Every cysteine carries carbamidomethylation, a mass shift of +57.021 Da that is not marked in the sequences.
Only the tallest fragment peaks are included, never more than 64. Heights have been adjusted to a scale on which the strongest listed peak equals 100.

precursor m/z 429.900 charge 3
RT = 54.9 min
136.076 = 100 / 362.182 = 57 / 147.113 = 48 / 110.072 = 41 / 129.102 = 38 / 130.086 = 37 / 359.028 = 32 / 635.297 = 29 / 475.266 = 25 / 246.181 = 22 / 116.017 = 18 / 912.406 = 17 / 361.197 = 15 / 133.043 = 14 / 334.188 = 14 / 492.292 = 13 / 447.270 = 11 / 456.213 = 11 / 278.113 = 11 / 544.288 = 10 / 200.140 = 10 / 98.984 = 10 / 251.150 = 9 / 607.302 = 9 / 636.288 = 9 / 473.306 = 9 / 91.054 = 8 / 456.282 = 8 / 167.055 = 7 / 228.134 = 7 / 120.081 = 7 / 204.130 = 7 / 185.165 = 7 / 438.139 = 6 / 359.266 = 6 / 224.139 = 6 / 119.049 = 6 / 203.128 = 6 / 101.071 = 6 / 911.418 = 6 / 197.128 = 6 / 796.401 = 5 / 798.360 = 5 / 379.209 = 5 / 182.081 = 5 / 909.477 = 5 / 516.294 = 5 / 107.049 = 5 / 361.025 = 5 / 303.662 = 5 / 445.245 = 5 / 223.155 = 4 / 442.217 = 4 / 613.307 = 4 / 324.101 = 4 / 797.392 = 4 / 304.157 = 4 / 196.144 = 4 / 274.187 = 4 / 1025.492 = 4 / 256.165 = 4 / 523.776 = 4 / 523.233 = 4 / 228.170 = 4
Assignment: QLHLCYNIVK
Estimated confidence: near certain, 99%
Monoisotopic mass: 1286.6805 Da; Explained intensity: 71%; Bonds covered: 7 of 9; Source protein: Peptide-N(4)-(N-acetyl-beta-glucosaminyl)asparagine amidase (NGLY1, Q96IV0); Organism: Homo sapiens; Measured neutral mass: 1286.678 Da
Fragment assignments:
136.076 = 100 imm. Y / 362.182 = 57 b(3)-NH3 / 147.113 = 48 y(1) / 110.072 = 41 imm. H / 129.102 = 38 y(1)-H2O / 130.086 = 37 y(1)-NH3 / 359.028 = 32 unassigned / 635.297 = 29 b(5)-NH3 / 475.266 = 25 b(4)-NH3 / 246.181 = 22 y(2) / 116.017 = 18 unassigned / 912.406 = 17 b(7)-NH3 / 361.197 = 15 b(3)-H2O / 133.043 = 14 imm. C(cam) / 334.188 = 14 unassigned / 492.292 = 13 b(4) / 447.270 = 11 unassigned / 456.213 = 11 b(7)-H2O 2+ / 278.113 = 11 YN internal / 544.288 = 10 unassigned / 200.140 = 10 NI-CO internal / 98.984 = 10 unassigned / 251.150 = 9 LH internal / 607.302 = 9 unassigned / 636.288 = 9 unassigned / 473.306 = 9 y(4) / 91.054 = 8 unassigned / 456.282 = 8 y(4)-NH3 / 167.055 = 7 unassigned / 228.134 = 7 NI internal / 120.081 = 7 unassigned / 204.130 = 7 unassigned / 185.165 = 7 unassigned / 438.139 = 6 unassigned / 359.266 = 6 y(3) / 224.139 = 6 b(2)-H2O / 119.049 = 6 unassigned / 203.128 = 6 unassigned / 101.071 = 6 a(1) / 911.418 = 6 b(7)-H2O / 197.128 = 6 unassigned / 796.401 = 5 y(6) / 798.360 = 5 b(6)-NH3 / 379.209 = 5 b(3) / 182.081 = 5 unassigned / 909.477 = 5 unassigned / 516.294 = 5 unassigned / 107.049 = 5 unassigned / 361.025 = 5 unassigned / 303.662 = 5 unassigned / 445.245 = 5 unassigned / 223.155 = 4 LH-CO internal / 442.217 = 4 unassigned / 613.307 = 4 unassigned / 324.101 = 4 CY internal / 797.392 = 4 unassigned / 304.157 = 4 unassigned / 196.144 = 4 unassigned / 274.187 = 4 unassigned / 1025.492 = 4 b(8)-NH3 / 256.165 = 4 unassigned / 523.776 = 4 y(8) 2+ / 523.233 = 4 unassigned / 228.170 = 4 y(2)-H2O

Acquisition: The origin of the sample is Homo sapiens. Enzymatic digestion was performed using trypsin. The data were collected using HCD fragmentation.